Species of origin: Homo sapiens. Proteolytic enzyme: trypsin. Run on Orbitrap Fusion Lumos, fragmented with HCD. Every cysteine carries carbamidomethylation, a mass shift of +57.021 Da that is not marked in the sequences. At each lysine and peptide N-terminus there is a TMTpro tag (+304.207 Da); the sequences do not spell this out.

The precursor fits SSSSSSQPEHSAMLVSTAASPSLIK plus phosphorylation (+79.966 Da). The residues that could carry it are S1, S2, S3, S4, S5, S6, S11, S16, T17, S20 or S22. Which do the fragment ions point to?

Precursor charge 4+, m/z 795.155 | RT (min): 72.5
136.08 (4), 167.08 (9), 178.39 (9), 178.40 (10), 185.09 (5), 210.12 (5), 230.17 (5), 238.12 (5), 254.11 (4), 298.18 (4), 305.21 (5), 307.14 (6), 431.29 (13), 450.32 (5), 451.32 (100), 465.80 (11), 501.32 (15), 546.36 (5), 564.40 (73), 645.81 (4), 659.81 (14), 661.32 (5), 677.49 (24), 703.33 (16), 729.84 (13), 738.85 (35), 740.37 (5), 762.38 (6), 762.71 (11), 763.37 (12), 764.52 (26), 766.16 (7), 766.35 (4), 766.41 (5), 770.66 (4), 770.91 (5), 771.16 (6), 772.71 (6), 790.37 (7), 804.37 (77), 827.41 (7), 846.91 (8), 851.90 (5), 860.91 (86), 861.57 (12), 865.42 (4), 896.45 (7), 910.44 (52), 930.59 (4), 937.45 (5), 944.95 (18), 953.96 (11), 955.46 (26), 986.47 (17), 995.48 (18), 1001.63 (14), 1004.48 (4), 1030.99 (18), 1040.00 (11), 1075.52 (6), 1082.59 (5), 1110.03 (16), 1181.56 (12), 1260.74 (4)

S20 accounts for y5++ at 431.29, y4 at 764.52 and y5 at 861.57, which S22 cannot do. ion(s): b17++ at 1004.48, b18++ at 1040.00 and b19++ at 1075.52 | fits: S20 | does not fit: T17. The modification must be on S20, not on S16, to fit b16++ at 953.96, b18++ at 1040.00 and b19++ at 1075.52. Assigned site S20: SSSSSSQPEHSAMLVSTAAS[+79.9663]PSLIK.

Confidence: 99%
Peak annotations: 451.32 -> y1; 860.91 -> b14++; 804.37 -> b13++; 564.40 -> y2; 910.44 -> b15++; 738.85 -> b12++; 764.52 -> y4; 955.46 -> b7; 677.49 -> y3; 944.95 -> b16-H2O++; 995.48 -> b17-H2O++; 1030.99 -> b18-H2O++; 703.33 -> b11++; 1110.03 -> b20-H3PO4++; 501.32 -> y7-H3PO4++; 1001.63 -> y7-H3PO4; 659.81 -> b10++; 431.29 -> y5++; 729.84 -> b12-H2O++; 1181.56 -> b9; 861.57 -> y5; 953.96 -> b16++; 465.80 -> y6-H3PO4++; 1040.00 -> b18++; 167.08 -> internal-PS-H2O; 827.41 -> b6; 1075.52 -> b19++; 771.16 -> precursor-H3PO4++++ 13C2; 770.91 -> precursor-H3PO4++++ 13C; 305.21 -> cleaved tag; 937.45 -> b7-H2O; 740.37 -> b5; 185.09 -> internal-PS; 851.90 -> b14-H2O++; 1004.48 -> b17++; 298.18 -> internal-PSL; 770.66 -> precursor-H3PO4++++; 1260.74 -> y10-H3PO4; 930.59 -> y6-H3PO4